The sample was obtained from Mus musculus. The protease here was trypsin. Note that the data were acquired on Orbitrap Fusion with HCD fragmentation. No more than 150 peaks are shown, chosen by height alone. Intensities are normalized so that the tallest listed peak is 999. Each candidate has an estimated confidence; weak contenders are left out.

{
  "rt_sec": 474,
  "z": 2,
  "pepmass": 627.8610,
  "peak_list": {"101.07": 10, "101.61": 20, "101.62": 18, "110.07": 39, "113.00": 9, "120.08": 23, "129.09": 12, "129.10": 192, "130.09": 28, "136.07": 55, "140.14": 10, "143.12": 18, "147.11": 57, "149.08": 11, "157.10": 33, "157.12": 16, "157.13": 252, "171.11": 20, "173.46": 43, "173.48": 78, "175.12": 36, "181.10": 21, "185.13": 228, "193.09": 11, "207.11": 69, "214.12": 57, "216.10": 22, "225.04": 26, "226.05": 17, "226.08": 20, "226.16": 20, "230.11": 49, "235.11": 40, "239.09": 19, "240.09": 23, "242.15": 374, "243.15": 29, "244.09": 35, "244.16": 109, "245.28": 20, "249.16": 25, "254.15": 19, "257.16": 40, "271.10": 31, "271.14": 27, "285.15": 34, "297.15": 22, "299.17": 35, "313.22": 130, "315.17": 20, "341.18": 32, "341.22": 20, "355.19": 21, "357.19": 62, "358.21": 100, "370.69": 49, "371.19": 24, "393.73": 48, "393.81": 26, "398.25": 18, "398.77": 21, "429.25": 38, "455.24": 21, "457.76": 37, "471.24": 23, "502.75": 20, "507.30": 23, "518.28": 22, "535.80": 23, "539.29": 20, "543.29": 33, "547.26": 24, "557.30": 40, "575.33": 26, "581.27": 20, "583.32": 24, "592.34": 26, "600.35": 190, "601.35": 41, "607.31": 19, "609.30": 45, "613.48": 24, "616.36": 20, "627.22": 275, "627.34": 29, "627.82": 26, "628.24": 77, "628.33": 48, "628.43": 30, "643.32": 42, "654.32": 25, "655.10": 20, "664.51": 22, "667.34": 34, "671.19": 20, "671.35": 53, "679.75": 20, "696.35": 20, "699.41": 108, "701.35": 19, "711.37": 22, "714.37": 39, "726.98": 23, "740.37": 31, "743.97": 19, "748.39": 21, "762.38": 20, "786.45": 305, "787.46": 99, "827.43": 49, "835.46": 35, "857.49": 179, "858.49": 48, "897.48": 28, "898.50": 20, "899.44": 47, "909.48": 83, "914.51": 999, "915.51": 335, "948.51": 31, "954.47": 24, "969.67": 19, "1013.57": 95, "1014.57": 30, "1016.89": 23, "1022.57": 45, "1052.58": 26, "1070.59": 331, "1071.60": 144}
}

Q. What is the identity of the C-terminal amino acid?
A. Residue: lysine (K).

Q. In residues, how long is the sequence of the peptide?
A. 12 residues.

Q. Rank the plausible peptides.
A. ALGVGASVK(+114.04)NPK 99%

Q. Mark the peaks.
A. y1 147.11, y2 244.16, y3 358.21, y4 600.35, y5 699.41, y6 786.45, y6^2+ 393.73, y7 857.49, y7^2+ 429.25, y8 914.51, y8^2+ 457.76, y9 1013.57, y9^2+ 507.30, y10 1070.59, y10^2+ 535.80, y11^2+ 592.34, b2 185.13, b3 242.15, b4 341.22, b5 398.25, y1-H2O 129.10, y1-NH3 130.09, y2-H2O 226.16, y3-NH3 341.18, y4-NH3 583.32, y8-NH3 897.48, y10-H2O 1052.58, a2 157.13, a4 313.22, LG-CO internal 143.12, GV internal 157.10, LG internal 171.11, GVG internal 214.12, GAS internal 216.10, GVGA internal 285.15, VGAS internal 315.17, K(+114.04)N internal 357.19, b3 isotope 243.15, y4 isotope 601.35, y6 isotope 787.46, y7 isotope 858.49, y8 isotope 915.51, y9 isotope 1014.57, y10 isotope 1071.60

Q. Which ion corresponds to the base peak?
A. At m/z 914.51: y8, corresponding to the last 8 residues (GASVKNPK), charge 1+.

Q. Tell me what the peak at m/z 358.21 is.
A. m/z 358.21 corresponds to y3, i.e. the last 3 residues (NPK), charge 1+.

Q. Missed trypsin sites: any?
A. Missed cleavages: none.

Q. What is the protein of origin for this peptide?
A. Peroxisomal multifunctional enzyme type 2 (Hsd17b4, P51660), residues 347 to 358.